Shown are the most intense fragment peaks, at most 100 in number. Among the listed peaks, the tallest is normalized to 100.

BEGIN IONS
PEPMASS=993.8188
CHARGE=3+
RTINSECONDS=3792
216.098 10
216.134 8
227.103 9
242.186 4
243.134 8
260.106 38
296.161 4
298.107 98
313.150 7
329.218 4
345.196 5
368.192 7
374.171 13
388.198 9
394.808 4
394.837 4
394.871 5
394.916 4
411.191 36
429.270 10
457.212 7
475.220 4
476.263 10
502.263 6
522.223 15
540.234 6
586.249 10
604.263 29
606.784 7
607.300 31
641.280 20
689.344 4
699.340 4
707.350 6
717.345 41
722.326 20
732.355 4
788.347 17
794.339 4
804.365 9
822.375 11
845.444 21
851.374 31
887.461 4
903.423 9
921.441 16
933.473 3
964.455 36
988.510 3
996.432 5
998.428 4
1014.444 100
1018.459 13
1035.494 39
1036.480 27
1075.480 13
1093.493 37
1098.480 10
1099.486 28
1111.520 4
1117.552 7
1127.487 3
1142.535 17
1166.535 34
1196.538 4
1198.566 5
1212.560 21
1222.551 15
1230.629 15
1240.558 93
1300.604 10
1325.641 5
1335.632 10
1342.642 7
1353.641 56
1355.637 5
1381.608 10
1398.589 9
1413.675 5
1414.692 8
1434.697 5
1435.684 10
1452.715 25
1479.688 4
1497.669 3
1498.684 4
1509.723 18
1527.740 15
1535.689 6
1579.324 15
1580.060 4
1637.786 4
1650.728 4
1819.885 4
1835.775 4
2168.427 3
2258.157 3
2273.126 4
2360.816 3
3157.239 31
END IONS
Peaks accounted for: 216.098 (int(GAS)), 227.103 (int(PE)), 242.186 (int(LK)), 243.134 (b2), 296.161 (b3-H2O), 298.107 (y2), 329.218 (int(SLK)), 374.171 (int(PEF)), 411.191 (y3), 475.220 (int(PEFT)), 502.263 (int(KPEF)), 522.223 (y4-H2O), 540.234 (y4), 604.263 (int(PEFTE)), 641.280 (y5), 689.344 (b6-H2O), 707.350 (b6), 717.345 (int(PEFTEI)), 788.347 (y6), 804.365 (b7-H2O), 822.375 (b7), 903.423 (b8-H2O), 921.441 (b8), 996.432 (y8-H2O), 1014.444 (y8), 1018.459 (b9-H2O), 1036.480 (b9), 1075.480 (b10-H2O), 1093.493 (b10), 1142.535 (y9), 1212.560 (a11), 1222.551 (b11-H2O), 1240.558 (b11), 1325.641 (y11-NH3), 1335.632 (b12-H2O), 1342.642 (y11), 1353.641 (b12), 1413.675 (y12), 1434.697 (b13-H2O), 1435.684 (b13-NH3), 1452.715 (b13), 1509.723 (b14), 1527.740 (y14), 1637.786 (b16), 1819.885 (b18-H2O), 2273.126 (y21)
Proposed sequence: ELAQQHDVDGFLVGGASLKPEFTEIC(triox)K (85%)
Theoretical neutral mass: 2978.4332 Da
Mass error: +0.5 ppm
Share of listed intensity explained: 61%
Backbone bonds with an ion: 19 of 26
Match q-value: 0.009
Observed mass: 2978.435 Da

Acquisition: The specimen is from Schistosoma mansoni. Conditions of this sample: material: esophageal fragment; time: adult, 45 days after mouse infection. Proteolysis: trypsin.